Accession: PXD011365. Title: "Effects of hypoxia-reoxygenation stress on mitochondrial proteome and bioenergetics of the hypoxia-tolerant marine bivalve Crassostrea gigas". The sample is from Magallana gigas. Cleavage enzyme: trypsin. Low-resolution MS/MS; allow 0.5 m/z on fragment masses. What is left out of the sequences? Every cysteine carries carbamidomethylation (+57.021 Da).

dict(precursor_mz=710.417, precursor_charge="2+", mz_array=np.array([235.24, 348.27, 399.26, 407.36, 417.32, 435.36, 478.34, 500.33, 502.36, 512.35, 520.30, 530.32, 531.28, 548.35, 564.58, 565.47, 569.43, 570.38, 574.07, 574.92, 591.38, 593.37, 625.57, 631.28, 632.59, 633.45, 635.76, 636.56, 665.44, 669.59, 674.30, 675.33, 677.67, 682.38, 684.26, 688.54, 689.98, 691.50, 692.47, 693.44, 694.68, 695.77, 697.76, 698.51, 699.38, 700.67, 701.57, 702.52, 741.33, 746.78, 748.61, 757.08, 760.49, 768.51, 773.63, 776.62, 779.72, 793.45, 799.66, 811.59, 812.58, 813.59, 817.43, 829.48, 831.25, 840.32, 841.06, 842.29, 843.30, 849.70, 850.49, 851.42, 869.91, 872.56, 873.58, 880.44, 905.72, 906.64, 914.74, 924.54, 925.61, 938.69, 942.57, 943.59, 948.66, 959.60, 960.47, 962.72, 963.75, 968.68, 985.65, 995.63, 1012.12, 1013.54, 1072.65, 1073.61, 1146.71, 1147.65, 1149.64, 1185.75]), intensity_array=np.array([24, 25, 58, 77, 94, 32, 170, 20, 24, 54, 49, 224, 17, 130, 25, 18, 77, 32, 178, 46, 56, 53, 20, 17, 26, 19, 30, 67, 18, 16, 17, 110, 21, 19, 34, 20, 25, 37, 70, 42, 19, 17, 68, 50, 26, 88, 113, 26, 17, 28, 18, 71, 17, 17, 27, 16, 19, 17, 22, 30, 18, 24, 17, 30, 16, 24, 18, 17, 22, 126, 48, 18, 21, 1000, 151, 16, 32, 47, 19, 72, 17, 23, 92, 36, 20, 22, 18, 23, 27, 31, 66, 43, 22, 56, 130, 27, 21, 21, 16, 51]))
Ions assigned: 478.34 [y4], 591.38 [y5 +I], 872.56 [y8 +PAI], 1072.65 [y10 +SL], 1185.75 [y11 +L], 593.37 [y11^2], 235.24 [b2 +SF], 348.27 [b3 +L], 435.36 [b4 +S], 548.35 [b5 +L], 829.48 [b8 +PAI], 942.57 [b9 +I], 1013.54 [b10 +A], 968.68 [y9-17], 417.32 [b4-18], 530.32 [b5-18], 698.51 [b7-18], 811.59 [b8-18], 924.54 [b9-18], 995.63 [b10-18], 520.30 [a5], 701.57 [precursor-18^2], 531.28 [b5-18 M+1], 699.38 [b7-18 M+1], 812.58 [b8-18 M+1], 873.58 [y8 M+1], 925.61 [b9-18 M+1], 943.59 [b9 M+1], 1073.61 [y10 M+1]
Peptide: SFLSLPAIIAPYK
ID confidence: 99%
PTMs: none
Elemental formula: C70H110N14O17
Cleavages seen: 7 of 12
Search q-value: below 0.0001
Observed mass: 1418.819 Da